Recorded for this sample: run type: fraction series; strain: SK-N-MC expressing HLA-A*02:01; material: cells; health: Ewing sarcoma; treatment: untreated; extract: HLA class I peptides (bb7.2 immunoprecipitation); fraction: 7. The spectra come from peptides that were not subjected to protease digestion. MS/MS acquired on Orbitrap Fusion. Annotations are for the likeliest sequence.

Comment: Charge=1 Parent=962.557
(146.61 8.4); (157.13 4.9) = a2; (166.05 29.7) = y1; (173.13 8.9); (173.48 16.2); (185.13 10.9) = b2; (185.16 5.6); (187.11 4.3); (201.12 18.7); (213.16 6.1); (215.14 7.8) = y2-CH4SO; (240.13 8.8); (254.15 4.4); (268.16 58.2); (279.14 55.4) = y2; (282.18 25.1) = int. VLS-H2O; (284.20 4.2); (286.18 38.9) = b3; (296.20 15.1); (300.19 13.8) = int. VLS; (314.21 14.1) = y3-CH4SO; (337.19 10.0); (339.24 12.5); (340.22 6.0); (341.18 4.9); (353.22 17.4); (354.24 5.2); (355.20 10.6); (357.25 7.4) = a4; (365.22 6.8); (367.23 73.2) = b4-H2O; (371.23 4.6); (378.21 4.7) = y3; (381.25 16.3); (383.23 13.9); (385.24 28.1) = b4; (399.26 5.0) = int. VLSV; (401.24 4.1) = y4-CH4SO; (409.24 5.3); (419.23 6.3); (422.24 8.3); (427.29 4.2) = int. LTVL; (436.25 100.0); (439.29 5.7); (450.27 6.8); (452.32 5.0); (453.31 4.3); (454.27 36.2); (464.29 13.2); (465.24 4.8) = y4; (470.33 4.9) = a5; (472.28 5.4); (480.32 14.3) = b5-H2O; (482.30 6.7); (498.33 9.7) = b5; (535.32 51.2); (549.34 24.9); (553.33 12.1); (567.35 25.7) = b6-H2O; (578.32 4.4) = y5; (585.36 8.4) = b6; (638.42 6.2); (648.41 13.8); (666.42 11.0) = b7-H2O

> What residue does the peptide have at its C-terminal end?
Methionine [M].

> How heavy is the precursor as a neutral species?
961.550 Da [(m/z − 1.00728) × 1].

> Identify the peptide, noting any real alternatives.
ALTVLSVLM[+15.9949], probability 99%

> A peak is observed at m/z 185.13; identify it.
The identity of the m/z 185.13 peak is b2: the first 2 residues (AL), charge 1+.

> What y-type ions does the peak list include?
y1, y2, y3, y4 and y5.